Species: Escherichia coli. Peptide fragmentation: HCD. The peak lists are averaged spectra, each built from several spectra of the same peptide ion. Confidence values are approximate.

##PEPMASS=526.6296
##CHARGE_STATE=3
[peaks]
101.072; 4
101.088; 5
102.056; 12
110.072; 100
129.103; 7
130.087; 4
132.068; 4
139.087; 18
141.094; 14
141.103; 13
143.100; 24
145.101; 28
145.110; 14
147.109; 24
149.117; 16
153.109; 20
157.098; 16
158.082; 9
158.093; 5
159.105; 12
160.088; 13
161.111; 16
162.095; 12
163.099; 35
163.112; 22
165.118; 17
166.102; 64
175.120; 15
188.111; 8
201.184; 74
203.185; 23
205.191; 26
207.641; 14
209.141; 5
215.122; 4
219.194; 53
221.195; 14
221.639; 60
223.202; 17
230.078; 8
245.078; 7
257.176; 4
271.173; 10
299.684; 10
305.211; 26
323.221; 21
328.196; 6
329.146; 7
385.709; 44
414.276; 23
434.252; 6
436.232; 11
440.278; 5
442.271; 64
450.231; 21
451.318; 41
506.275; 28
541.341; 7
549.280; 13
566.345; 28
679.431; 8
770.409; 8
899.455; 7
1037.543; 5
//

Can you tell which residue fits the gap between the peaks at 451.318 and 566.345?
Observed difference: 115.027. Matching residue: aspartate (D). Residue mass: 115.027.

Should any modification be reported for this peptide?
Yes. Present: an iTRAQ 8-plex tag on the N-terminus and an iTRAQ 8-plex tag on K9.

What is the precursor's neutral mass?
Neutral mass = 3 × (m/z − 1.00728) = 1576.867 Da.

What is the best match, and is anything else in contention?
1. (itraq8)-HVGGDELDK(itraq8) - 99%

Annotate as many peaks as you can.
Imm-E at 102.056; Imm-H at 110.072; b1^2 at 221.639; int(GGD) at 230.078; b2^2 at 271.173; b3^2 at 299.684; intact tag at 305.211; b4^2 at 328.196; int(VGGD) at 329.146; b5^2 at 385.709; a1 at 414.276; b1 at 442.271; b6^2 at 450.231; y1 at 451.318; b2 at 541.341; y2 at 566.345; y3 at 679.431; b5 at 770.409; b6 at 899.455; y7 at 1037.543

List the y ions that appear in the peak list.
y1, y2, y3 and y7.

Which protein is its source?
Phosphate-specific transport system accessory protein PhoU (phoU, P0A9K7), residues 224 to 232.